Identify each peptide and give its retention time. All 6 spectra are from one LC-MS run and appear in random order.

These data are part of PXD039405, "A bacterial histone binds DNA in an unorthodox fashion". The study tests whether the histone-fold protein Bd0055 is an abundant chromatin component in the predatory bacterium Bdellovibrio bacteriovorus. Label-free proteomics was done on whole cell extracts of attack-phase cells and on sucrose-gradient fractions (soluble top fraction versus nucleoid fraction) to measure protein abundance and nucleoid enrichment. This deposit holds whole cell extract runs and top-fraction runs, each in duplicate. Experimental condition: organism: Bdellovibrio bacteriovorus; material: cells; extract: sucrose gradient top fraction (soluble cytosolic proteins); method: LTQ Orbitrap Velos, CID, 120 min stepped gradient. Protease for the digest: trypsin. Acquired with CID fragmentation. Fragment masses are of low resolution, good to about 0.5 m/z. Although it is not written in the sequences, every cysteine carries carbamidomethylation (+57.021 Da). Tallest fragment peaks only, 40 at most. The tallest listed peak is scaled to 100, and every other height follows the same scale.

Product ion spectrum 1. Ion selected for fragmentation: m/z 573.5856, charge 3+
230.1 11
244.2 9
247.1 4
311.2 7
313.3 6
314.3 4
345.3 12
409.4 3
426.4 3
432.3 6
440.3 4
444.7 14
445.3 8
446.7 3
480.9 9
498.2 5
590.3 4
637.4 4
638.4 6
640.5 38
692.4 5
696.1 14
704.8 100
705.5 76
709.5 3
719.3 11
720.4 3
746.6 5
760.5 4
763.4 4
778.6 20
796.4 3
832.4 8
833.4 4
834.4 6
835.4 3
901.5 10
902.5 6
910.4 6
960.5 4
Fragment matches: 432.3 -> y3 +QER | 760.5 -> y6 +GRD | 409.4 -> y7++ +G | 444.7 -> y8++ +A | 640.5 -> y11++ +YVE | 704.8 -> y12++ +E | 778.6 -> y13++ +M(ox) | 311.2 -> b2 +YM(ox) | 440.3 -> b3 +E | 696.1 -> y12-H2O++
Best hit: YM(ox)EYVEAGGRDQER
Assignment confidence: 99%
tR = 46.1 min

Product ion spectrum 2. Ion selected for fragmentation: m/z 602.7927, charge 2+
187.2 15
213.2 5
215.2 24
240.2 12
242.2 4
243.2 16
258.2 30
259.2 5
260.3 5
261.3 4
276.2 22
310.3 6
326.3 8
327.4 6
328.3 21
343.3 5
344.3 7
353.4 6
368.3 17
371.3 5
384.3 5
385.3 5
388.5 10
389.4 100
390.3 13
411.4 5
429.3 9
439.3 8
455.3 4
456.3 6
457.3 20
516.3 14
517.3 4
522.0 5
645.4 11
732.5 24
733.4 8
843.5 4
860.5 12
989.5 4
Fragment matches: 260.3 -> y2 +LK | 516.3 -> y5 +GAQ | 645.4 -> y6 +E | 732.5 -> y7 +S | 860.5 -> y8 +Q | 989.5 -> y9 +E | 242.2 -> y2-H2O | 243.2 -> y2-NH3 | 371.3 -> y3-NH3 | 843.5 -> y8-NH3 | 455.3 -> b5-H2O | 456.3 -> b5-NH3 | 517.3 -> y5 M+1 | 733.4 -> y7 M+1
Best hit: GSAEQSEGAQLK
Assignment confidence: 99%
tR = 33.7 min

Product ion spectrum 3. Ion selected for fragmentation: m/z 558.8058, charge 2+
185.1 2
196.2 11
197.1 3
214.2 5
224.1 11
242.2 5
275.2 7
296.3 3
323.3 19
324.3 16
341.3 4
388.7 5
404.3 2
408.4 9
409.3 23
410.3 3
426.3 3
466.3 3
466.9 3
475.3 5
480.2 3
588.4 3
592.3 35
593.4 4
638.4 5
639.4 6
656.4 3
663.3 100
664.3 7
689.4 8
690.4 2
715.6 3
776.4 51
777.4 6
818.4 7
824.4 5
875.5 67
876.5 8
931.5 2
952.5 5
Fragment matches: 275.2 -> y3 +GAK | 404.3 -> y4 +E | 592.3 -> y6 +MG | 663.3 -> y7 +A | 776.4 -> y8 +I | 388.7 -> y8++ | 875.5 -> y9 +V | 242.2 -> b2 +QI | 341.3 -> b3 +V | 656.4 -> b6 +IAM | 224.1 -> b2-H2O | 638.4 -> b6-H2O | 639.4 -> b6-NH3 | 824.4 -> b8-H2O | 952.5 -> b10-H2O | 214.2 -> a2 | 426.3 -> a4 | 323.3 -> b3-H2O or y7-H2O++ | 593.4 -> y6 M+1 | 664.3 -> y7 M+1 | 777.4 -> y8 M+1 | 876.5 -> y9 M+1
Best hit: QIVIAMGEGAK
Assignment confidence: 99%
tR = 77.5 min

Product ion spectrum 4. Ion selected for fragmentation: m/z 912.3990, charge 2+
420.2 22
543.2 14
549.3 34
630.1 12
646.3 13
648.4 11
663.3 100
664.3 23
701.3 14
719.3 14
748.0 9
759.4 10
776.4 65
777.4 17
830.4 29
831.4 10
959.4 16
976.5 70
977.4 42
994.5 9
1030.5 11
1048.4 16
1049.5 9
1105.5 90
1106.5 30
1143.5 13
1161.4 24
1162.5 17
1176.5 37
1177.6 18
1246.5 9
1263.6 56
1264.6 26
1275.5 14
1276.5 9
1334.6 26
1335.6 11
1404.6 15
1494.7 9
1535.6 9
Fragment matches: 420.2 -> y3 +MNR | 549.3 -> y4 +E | 663.3 -> y5 +N | 776.4 -> y6 +L | 976.5 -> y8 +EA | 1105.5 -> y9 +E | 1176.5 -> y10 +A | 1263.6 -> y11 +S | 1334.6 -> y12 +A | 1494.7 -> y13 +C | 748.0 -> y13++ | 648.4 -> b6 | 719.3 -> b7 +A | 1048.4 -> b10 +EEA | 1161.4 -> b11 +L | 1275.5 -> b12 +N | 1404.6 -> b13 +E | 1535.6 -> b14 +M | 646.3 -> y5-NH3 | 759.4 -> y6-NH3 | 1246.5 -> y11-NH3 | 543.2 -> b5-H2O | 701.3 -> b7-H2O | 1030.5 -> b10-H2O | 1143.5 -> b11-H2O | 830.4 -> y7-NH3 or b8-H2O | 959.4 -> y8-NH3 or b9-H2O | 664.3 -> y5 M+1 | 777.4 -> y6 M+1 | 1049.5 -> b10 M+1 | 1106.5 -> y9 M+1 | 1162.5 -> b11 M+1 | 1177.6 -> y10 M+1 | 1264.6 -> y11 M+1 | 1276.5 -> b12 M+1 | 1335.6 -> y12 M+1
Best hit: VTECASAEEALNEMNR
Assignment confidence: 99%
tR = 96.1 min

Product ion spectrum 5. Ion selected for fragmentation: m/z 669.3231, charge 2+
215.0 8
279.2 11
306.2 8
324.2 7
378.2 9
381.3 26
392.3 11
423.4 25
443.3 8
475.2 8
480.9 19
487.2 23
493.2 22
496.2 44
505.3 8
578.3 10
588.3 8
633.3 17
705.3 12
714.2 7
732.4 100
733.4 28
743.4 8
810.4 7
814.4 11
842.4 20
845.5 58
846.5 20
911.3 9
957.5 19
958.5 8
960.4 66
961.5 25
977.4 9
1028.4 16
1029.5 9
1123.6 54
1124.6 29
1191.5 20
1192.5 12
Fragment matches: 381.3 -> y3 +AYK | 496.2 -> y4 +D | 633.3 -> y5 +H | 732.4 -> y6 +V | 845.5 -> y7 +L | 423.4 -> y7++ | 960.4 -> y8 +D | 480.9 -> y8++ | 1123.6 -> y9 +Y | 215.0 -> b2 +DV | 378.2 -> b3 +Y | 493.2 -> b4 +D | 705.3 -> b6 +LV | 842.4 -> b7 +H | 957.5 -> b8 +D | 1028.4 -> b9 +A | 1191.5 -> b10 +Y | 714.2 -> y6-H2O | 475.2 -> b4-H2O | 588.3 -> b5-H2O | 578.3 -> a5 | 814.4 -> a7 | 733.4 -> y6 M+1 | 846.5 -> y7 M+1 | 958.5 -> b8 M+1 | 961.5 -> y8 M+1 | 1029.5 -> b9 M+1 | 1124.6 -> y9 M+1 | 1192.5 -> b10 M+1
Best hit: DVYDLVHDAYK
Assignment confidence: 99%
tR = 109.0 min

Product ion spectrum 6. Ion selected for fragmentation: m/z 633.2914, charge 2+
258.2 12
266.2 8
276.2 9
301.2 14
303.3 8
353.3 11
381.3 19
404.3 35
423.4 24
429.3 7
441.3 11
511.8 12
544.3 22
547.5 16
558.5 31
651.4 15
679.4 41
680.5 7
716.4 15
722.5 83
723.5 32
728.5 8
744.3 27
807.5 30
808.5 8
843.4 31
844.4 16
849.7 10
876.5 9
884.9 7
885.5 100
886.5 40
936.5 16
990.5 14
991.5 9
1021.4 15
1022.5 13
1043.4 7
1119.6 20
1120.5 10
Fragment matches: 276.2 -> y2 +EK | 423.4 -> y3 +F | 651.4 -> y5 +EV | 722.5 -> y6 +A | 885.5 -> y7 +Y | 1022.5 -> y8 +H | 511.8 -> y8++ | 547.5 -> y9++ +A | 381.3 -> b4 | 544.3 -> b5 +Y | 744.3 -> b7 +AE | 843.4 -> b8 +V | 990.5 -> b9 +F | 1119.6 -> b10 +E | 258.2 -> y2-H2O | 723.5 -> y6 M+1 | 844.4 -> b8 M+1 | 886.5 -> y7 M+1 | 991.5 -> b9 M+1 | 1120.5 -> b10 M+1
Best hit: DGAHYAEVFEK
Assignment confidence: 99%
tR = 70.5 min